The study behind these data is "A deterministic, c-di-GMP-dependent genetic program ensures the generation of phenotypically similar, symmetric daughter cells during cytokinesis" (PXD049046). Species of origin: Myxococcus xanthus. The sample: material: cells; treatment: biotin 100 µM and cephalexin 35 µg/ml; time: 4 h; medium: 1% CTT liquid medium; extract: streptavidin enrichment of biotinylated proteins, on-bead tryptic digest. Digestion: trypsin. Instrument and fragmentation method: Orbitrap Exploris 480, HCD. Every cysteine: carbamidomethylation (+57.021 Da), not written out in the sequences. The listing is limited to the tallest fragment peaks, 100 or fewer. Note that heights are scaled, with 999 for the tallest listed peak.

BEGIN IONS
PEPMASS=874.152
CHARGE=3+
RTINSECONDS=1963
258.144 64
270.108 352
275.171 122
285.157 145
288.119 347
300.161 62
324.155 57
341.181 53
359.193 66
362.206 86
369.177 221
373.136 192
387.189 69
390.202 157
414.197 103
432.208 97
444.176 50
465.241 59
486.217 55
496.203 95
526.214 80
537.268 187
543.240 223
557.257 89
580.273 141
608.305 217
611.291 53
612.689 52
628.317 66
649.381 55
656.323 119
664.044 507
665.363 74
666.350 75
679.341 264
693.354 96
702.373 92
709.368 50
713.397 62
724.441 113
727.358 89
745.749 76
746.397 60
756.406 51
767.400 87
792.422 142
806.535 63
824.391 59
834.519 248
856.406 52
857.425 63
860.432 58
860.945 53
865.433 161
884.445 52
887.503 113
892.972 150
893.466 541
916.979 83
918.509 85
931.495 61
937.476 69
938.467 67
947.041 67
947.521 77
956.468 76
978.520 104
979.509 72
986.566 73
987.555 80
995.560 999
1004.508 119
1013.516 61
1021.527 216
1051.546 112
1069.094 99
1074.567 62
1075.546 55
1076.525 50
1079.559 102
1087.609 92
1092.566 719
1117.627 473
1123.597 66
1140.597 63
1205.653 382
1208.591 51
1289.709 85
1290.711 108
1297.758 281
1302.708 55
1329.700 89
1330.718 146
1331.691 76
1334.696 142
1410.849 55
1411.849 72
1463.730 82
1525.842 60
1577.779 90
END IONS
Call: GETVPFPGPGGVDIPITVYPRPVQK (high)
Calculated monoisotopic mass: 2619.4061 Da; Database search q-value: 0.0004; From protein: Luciferase-like monooxygenase family protein (MXAN_3937, Q1D5F6); Location: 160-184; Organism: Myxococcus xanthus; Precursor neutral mass: 2619.434 Da; Order taken from the database: G1-T3, P9-D13, P15-I16, P20-V23, Q24-K25
Peak labels: y_2 +QK 275.171; y_6 724.441; y_7 +Y 887.503; y_8 +V 986.566; y_9 +T 1087.609; y_11 +PI 1297.758; y_11 2+ 649.381; y_12 +I 1410.849; y_17 2+ 918.509; y_18 2+ +G 947.041; y_19 2+ +P 995.560; y_20 2+ +F 1069.094; y_21 2+ +P 1117.627; b_3 +GET 288.119; b_4 +V 387.189; y_2-NH3 258.144; b_3-H2O 270.108; b_4-H2O 369.177; a_4 359.193; y_12 iso1 1411.849